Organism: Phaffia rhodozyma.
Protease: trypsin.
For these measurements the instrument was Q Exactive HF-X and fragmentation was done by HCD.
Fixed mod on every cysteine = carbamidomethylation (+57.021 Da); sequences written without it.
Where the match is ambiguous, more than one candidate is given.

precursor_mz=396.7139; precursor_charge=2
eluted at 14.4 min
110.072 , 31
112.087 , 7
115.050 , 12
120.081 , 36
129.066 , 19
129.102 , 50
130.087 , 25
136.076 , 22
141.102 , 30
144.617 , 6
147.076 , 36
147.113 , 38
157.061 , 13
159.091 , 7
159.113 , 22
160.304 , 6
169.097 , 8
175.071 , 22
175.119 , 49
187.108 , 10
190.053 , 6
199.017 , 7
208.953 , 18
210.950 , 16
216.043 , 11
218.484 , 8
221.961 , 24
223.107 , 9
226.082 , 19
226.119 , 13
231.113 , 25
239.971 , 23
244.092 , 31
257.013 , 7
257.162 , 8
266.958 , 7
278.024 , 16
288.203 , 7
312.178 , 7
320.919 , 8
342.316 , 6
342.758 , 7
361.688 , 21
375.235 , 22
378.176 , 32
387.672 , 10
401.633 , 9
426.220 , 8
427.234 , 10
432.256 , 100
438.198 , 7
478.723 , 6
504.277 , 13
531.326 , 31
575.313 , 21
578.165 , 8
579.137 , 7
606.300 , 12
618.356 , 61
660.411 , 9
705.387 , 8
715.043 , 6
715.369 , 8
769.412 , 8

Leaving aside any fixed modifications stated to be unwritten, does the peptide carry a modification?
No modifications to list.

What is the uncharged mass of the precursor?
Result 791.413 Da; calc: (m/z − 1.00728) × 2.

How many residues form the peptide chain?
8 residues long.

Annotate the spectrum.
175.119 [y1]; 288.203 [y2]; 375.235 [y3]; 432.256 [y4]; 531.326 [y5]; 618.356 [y6]; 705.387 [y7]; 175.071 [b2]; 257.162 [y5-H2O(2+)]; 157.061 [b2-H2O]; 244.092 [b3-H2O]; 147.076 [a2]; 112.087 [imm. R-NH3]

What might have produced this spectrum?
SSSVGSIR
Chance of being right: 99%
Alternative assignments: nothing close

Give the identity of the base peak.
The m/z 432.256 peak is y4, meaning the last 4 residues (GSIR), charge 1+.

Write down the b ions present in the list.
b2.